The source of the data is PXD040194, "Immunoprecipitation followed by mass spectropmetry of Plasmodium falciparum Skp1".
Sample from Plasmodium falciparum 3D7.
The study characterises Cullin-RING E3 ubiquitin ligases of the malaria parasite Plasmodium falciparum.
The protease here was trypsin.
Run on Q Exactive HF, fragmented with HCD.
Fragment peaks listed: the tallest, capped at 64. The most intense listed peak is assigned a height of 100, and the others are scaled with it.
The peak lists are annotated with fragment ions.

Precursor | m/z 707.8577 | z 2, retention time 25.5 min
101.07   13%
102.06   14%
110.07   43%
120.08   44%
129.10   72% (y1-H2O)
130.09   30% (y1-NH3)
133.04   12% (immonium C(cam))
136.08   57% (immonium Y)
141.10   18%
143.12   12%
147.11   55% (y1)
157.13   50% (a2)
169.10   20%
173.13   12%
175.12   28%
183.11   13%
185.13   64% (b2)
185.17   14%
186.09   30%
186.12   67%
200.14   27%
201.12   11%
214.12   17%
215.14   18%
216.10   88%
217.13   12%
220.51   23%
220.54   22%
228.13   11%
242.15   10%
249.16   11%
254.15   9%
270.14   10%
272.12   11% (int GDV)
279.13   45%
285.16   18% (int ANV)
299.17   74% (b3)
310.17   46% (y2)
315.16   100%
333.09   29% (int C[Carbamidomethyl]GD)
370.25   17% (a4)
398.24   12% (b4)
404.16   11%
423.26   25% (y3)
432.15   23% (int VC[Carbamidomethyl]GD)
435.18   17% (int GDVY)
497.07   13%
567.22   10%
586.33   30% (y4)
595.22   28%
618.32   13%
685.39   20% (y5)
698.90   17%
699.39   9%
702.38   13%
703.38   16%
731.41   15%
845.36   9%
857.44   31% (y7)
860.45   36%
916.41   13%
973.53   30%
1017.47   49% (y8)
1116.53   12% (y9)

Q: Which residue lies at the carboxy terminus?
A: Lysine, i.e. K.

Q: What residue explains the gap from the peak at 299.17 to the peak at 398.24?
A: The peaks are 99.07 apart, matching valine (V) with residue mass 99.07.

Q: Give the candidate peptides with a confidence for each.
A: IANVC[Carbamidomethyl]GDVYIYK
Conf.: 0.99

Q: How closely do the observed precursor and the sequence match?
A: The mass error is +3.3 ppm, as the calculated m/z is 707.8554.